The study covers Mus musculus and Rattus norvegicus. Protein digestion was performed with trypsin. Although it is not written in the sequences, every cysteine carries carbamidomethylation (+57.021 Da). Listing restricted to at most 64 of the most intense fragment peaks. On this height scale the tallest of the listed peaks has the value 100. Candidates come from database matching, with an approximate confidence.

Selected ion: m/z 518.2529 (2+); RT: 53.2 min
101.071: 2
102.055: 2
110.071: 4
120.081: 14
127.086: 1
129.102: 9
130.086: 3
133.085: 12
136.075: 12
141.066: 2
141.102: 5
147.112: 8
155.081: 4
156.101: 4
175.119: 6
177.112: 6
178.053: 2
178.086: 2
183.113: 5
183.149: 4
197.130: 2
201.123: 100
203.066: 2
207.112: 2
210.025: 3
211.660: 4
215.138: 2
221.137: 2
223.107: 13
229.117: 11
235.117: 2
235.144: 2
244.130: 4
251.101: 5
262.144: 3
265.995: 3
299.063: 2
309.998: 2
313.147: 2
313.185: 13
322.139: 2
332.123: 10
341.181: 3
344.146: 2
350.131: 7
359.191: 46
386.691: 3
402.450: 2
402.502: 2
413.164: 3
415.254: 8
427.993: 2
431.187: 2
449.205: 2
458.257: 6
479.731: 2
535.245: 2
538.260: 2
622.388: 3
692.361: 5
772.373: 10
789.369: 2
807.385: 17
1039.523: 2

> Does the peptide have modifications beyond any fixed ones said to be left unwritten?
Yes. Modification entry: formylation on S8.

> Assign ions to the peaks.
y1+ +K (147.11); y2+ +S(fo) (262.14); y3+ +P (359.19); y4+ +V (458.26); y6+ +SF (692.36); y7+ +D (807.39); b2+ +DI (229.12); b3+ +D (344.15); y1-H2O+ (129.10); y1-NH3+ (130.09); y2-H2O+ (244.13); y3-H2O+ (341.18); y7-H2O+ (789.37); b4-H2O+ (413.16); a2+ (201.12); VP internal (197.13); DS internal (203.07); DSF-H2O internal (332.12); DSF internal (350.13); DSFV internal (449.21); immonium F (120.08)

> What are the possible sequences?
1. DIDSFVPS(fo)K [90%]